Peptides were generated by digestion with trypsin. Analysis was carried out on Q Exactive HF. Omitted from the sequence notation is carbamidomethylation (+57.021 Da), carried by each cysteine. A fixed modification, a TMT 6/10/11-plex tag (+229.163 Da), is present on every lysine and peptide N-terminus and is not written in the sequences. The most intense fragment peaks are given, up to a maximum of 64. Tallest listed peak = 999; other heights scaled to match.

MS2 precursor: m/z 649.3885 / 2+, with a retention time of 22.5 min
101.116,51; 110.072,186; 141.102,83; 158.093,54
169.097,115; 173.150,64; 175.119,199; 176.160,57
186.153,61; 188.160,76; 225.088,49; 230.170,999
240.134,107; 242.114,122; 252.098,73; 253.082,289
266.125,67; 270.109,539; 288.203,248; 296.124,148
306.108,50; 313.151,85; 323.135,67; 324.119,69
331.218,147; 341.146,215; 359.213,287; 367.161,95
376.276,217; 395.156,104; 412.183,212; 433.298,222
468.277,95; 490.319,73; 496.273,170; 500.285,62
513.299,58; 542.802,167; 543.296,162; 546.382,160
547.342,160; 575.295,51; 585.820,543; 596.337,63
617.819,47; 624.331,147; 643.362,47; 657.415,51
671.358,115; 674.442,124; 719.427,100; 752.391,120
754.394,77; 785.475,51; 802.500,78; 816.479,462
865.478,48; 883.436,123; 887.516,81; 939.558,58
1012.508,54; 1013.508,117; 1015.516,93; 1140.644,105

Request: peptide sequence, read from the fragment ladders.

The precursor ion at m/z 649.3885 carries charge 2+, so its neutral mass is 1296.762 Da.

Reading the y ions from the C-terminus, with water plus a proton (19.018) as the start:
y1 376.276: +357.258 = K(+229.16)
y2 433.298: +57.022 = G
y3 546.382: +113.084 = L/I
y4 674.442: +128.060 = Q
y5 802.500: +128.058 = Q
y6 939.558: +137.058 = H
The last y ion falls 358.21 short of MH+, which corresponds to E with the terminal +229.16

b ladder, read from the N-terminal end, beginning with a proton (1.007):
b1 359.213: +358.206 = E with the terminal +229.16
b2 496.273: +137.060 = H
b3 624.331: +128.058 = Q
b4 752.391: +128.060 = Q
b5 865.478: +113.087 = L/I
MH+ less water exceeds the last b ion by 414.28, corresponding to a gap (could be G + K(+229.16), in either order)

Spectrum assigned to EHQQLGK (calc. 1296.756 Da). The steps do not tell L from I, so the letters chosen there are not shown by the ladders.

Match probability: 99%
What each peak is: y1 376.276; y2 433.298; y3 546.382; y4 674.442; y5 802.500; y6 939.558; b1 359.213; b2 496.273; b3 624.331; b4 752.391; b5 865.478; y4-NH3 657.415; y5-NH3 785.475; a1 331.218; a2 468.277; a3 596.337; immonium H 110.072; tag ion 230.170